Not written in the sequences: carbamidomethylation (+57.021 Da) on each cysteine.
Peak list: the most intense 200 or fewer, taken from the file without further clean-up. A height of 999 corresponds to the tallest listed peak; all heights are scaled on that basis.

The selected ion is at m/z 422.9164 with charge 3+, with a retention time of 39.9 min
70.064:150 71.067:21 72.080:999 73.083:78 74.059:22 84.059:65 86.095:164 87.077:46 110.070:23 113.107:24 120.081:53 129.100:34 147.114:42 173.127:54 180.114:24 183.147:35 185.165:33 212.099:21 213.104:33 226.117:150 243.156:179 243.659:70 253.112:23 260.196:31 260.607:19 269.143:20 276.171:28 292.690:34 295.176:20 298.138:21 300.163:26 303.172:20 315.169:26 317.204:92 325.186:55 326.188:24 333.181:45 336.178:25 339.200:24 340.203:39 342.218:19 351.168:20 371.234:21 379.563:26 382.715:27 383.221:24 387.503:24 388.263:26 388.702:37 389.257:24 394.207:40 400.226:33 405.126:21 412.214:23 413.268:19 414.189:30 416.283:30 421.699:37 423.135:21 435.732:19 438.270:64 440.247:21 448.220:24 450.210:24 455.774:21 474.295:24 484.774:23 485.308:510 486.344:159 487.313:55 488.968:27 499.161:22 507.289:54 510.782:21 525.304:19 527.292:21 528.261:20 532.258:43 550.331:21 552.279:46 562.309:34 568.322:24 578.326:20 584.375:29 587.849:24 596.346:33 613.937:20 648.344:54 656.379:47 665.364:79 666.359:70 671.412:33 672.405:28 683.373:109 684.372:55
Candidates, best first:
- LPNISASVPQLK (almost certain)
PTMs: none; Calculated monoisotopic mass: 1265.7343 Da; Explained intensity: 60%; Bonds covered: 9 of 11; Neutral mass: 1265.727 Da; Residues whose order the peaks leave open: L1-N3
Labelled peaks:
70.06	immonium P
71.07	immonium P M+1
72.08	immonium V
73.08	immonium V M+1
74.06	y1²⁺
86.10	immonium L/I
147.11	y1
183.15	a2
226.12	int. PQ
243.16	y4²⁺
243.66	y4²⁺ M+1
260.20	y2
292.69	y5²⁺
315.17	int. NIS
325.19	b3
326.19	b3 M+1
339.20	int. PQL
371.23	y3-NH3
388.26	y3
438.27	b4
485.31	y4
507.29	b5-H2O
525.30	b5
568.32	y11-H2O²⁺
578.33	b6-H2O
584.38	y5
596.35	b6
665.36	b7-H2O
671.41	y6
683.37	b7
684.37	b7 M+1

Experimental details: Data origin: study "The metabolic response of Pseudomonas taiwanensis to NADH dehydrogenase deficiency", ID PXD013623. The sample is from Pseudomonas taiwanensis. Sample details: strain: VLB120; material: cells. Protein digestion was performed with trypsin. Acquisition instrument: 6550 iFunnel Q-TOF LC/MS.